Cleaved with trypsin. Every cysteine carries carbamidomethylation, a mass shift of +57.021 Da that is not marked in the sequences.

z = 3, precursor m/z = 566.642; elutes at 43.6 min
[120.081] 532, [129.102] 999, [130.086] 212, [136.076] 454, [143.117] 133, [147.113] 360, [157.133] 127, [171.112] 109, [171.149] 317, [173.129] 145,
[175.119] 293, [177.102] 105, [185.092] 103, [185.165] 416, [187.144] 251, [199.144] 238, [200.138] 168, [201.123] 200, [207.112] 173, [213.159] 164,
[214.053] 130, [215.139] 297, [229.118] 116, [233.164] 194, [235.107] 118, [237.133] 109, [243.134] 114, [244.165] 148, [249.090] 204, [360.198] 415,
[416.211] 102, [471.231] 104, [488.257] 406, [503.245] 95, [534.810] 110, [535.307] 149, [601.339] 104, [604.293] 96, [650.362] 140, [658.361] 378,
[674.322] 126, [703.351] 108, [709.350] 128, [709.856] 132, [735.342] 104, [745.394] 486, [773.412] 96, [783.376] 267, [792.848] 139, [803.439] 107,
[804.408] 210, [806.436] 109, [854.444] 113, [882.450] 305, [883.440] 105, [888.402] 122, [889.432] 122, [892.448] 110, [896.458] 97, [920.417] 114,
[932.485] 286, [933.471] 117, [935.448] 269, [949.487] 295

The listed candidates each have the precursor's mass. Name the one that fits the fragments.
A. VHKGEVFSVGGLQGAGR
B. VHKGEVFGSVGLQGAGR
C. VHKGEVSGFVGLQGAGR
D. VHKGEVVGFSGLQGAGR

Answer D: VHKGEVVGFSGLQGAGR.

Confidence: confident
Assigned peaks:
175.12 → y(1)
360.20 → y(4)
488.26 → y(5)
601.34 → y(6)
658.36 → y(7)
745.39 → y(8)
892.45 → y(9)
949.49 → y(10)
237.13 → b(2)
650.36 → b(6)
471.23 → y(5)-NH3
120.08 → imm F